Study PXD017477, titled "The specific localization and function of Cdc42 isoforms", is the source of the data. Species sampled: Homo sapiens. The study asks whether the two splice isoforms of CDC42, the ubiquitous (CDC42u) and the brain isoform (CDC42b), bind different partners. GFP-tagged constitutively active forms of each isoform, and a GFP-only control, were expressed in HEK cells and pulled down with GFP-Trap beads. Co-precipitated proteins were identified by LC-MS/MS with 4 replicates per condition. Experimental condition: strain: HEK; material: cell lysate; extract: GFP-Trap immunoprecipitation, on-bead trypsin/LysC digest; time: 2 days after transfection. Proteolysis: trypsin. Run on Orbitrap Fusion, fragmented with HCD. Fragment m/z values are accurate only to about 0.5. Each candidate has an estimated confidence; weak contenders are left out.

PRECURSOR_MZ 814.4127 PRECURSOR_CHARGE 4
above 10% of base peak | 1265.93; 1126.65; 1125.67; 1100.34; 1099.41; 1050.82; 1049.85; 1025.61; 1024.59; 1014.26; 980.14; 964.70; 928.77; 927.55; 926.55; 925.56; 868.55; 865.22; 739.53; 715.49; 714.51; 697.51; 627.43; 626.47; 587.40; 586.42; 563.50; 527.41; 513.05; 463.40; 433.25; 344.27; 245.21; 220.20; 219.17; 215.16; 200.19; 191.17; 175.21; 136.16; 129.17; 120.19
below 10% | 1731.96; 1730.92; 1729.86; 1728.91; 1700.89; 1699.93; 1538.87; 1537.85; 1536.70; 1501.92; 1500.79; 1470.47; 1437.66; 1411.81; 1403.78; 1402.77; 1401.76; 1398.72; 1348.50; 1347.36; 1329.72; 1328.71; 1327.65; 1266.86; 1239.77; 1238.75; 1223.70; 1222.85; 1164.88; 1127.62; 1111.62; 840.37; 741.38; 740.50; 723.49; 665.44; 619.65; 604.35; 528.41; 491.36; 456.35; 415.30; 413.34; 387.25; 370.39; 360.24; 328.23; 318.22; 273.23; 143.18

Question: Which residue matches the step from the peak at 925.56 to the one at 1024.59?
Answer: Gap 99.03: valine (V), residue mass 99.07.

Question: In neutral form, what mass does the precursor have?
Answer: 3253.622 Da; that is (m/z − 1.00728) times 4.

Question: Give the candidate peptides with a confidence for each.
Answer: {"FAVDEYSDMVAVAKPMVYITVGELVNTHR": "99%"}

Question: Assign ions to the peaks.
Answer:
mz,ion
120.19,immonium F
136.16,immonium Y
175.21,y1
191.17,a2
219.17,b2
318.22,b3
370.39,y6²⁺
413.34,y3
415.30,b4-H2O
433.25,b4
463.40,y8²⁺
513.05,y9²⁺
527.41,y4
528.41,y4 13C
563.50,y10²⁺
626.47,y5
627.43,y5 13C
739.53,y6
740.50,y6 13C
865.22,y15²⁺
868.55,y7
925.56,y8
926.55,y8 13C
964.70,y17²⁺
980.14,y26³⁺
1014.26,y18²⁺
1024.59,y9
1025.61,y9 13C
1049.85,y19²⁺
1099.41,y20²⁺
1125.67,y10
1126.65,y10 13C
1164.88,y21²⁺
1238.75,y11
1239.77,y11 13C
1265.93,y23²⁺
1327.65,b12
1347.36,y24²⁺
1398.72,b13
1401.76,y12
1728.91,y15
1729.86,y15 13C

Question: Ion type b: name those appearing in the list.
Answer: b2, b3, b4, b12 and b13.

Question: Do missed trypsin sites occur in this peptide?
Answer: Zero missed sites.

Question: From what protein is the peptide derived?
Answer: Ras GTPase-activating-like protein IQGAP3 (IQGAP3, Q86VI3), residues 1263 to 1291.

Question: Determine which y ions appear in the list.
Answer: y1, y3, y4, y5, y6, y7, y8, y9, y10, y11, y12, y15, y17, y18, y19, y20, y21, y23, y24 and y26.